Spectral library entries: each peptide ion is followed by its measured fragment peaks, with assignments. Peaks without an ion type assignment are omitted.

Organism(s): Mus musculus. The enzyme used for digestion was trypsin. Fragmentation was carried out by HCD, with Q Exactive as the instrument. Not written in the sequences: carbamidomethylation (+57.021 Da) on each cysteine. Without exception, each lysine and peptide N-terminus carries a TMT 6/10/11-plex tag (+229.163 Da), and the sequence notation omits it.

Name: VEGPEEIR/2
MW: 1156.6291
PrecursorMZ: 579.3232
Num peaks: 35
102.056 7 immonium E
112.087 7 immonium R-17
157.109 4 y1-18
158.093 16 y1-17
175.119 62 y1
199.108 1 int(PE-28)
227.103 9 int(PE)
230.171 61 tag ion
259.093 1 int(EE)
266.114 3 int(EGP-18)
270.193 1 y2-18
271.176 9 y2-17
284.124 3 int(EGP)
288.203 100 y2
301.244 23 a1
329.239 32 b1
356.145 8 int(PEE)
399.237 1 y3-18
413.168 4 int(EGPE)
417.246 11 y3
430.287 9 a2
458.282 36 b2
469.229 1 int(PEEI)
515.304 29 b3
626.316 1 y5-17
643.343 5 y5
683.337 3 y6-17
700.363 29 y6
713.403 12 a5
741.399 28 b5
811.393 3 y7-18
829.407 10 y7
842.445 13 a6
852.430 1 b6-18
870.442 38 b6
How sure: 0.99

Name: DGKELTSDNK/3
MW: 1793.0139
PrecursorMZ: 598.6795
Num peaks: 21
230.170 100 tag ion
345.197 29 b1
376.276 17 y1
380.241 8 b3^2
444.763 36 b4^2
473.292 9 y2-17
487.308 12 int(KE)
490.319 58 y2
501.307 12 b5^2
551.828 6 b6^2
592.677 4 prec-18^3
593.008 8 prec-17^3
605.345 9 y3
652.859 31 b8^2
692.378 17 y4
725.419 15 y9^2
725.920 18 y9^2+i
793.426 14 y5
888.519 4 b4
906.511 8 y6
1035.554 5 y7
How sure: 0.99